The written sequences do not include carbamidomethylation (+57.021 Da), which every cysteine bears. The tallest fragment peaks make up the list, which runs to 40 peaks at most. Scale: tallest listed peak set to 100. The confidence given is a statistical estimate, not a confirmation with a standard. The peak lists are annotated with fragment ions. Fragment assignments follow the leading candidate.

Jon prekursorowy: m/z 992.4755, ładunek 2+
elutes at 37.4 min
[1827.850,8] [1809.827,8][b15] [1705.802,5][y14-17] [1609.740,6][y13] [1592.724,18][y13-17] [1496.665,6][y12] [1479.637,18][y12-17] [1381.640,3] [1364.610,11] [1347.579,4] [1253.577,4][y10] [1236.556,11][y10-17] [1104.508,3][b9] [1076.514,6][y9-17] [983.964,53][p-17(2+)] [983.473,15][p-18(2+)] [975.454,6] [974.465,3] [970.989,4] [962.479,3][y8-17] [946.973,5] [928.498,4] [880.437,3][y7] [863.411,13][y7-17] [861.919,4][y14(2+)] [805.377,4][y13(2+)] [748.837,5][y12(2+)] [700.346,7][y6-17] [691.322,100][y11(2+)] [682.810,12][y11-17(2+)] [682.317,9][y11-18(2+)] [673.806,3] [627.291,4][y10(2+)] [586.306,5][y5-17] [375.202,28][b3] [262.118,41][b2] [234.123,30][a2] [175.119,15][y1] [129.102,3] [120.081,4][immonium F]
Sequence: NFILDQCNVYNSGQRR [0.99]
Modifications: only the fixed ones
Explained intensity: 89%

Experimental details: The biological material was derived from Homo sapiens. Experimental condition: clinical group: histologically normal; time: adult; material: natural killer cells; extract: basic reversed-phase peptide fractionation; method: basic reversed-phase fractionation, LTQ Orbitrap Elite; fraction: 01. The proteins underwent trypsin digestion. The experiment used HCD for fragmentation.